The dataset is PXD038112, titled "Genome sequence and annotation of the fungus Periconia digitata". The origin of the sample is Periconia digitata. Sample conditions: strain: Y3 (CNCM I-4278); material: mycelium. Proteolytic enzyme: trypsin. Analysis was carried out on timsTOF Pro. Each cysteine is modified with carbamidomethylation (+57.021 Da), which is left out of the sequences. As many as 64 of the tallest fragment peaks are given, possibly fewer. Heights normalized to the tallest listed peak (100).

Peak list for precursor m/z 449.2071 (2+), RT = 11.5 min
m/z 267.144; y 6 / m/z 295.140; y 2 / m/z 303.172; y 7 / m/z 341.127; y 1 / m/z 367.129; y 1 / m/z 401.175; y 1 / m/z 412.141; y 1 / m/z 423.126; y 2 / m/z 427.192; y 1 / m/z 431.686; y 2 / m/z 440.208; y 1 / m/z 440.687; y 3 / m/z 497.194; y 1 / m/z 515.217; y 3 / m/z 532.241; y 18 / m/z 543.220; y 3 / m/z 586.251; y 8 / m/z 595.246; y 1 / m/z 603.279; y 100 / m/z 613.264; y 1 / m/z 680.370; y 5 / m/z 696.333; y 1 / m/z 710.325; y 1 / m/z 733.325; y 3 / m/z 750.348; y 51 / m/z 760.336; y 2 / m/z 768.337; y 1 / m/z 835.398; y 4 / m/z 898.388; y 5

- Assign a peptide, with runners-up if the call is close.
  FFANDQR
Posterior probability: 0.98

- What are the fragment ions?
  267.144 is a2, 295.140 is b2, 303.172 is y2, 401.175 is y3-NH3, 440.208 is prec-H2O^2, 515.217 is y4-NH3, 532.241 is y4, 586.251 is y5-NH3, 595.246 is b5, 603.279 is y5, 733.325 is y6-NH3, 750.348 is y6

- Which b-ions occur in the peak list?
  b2 and b5.

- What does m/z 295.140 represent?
  mz=295.140; ion=b2; description=the first 2 residues (FF), charge 1+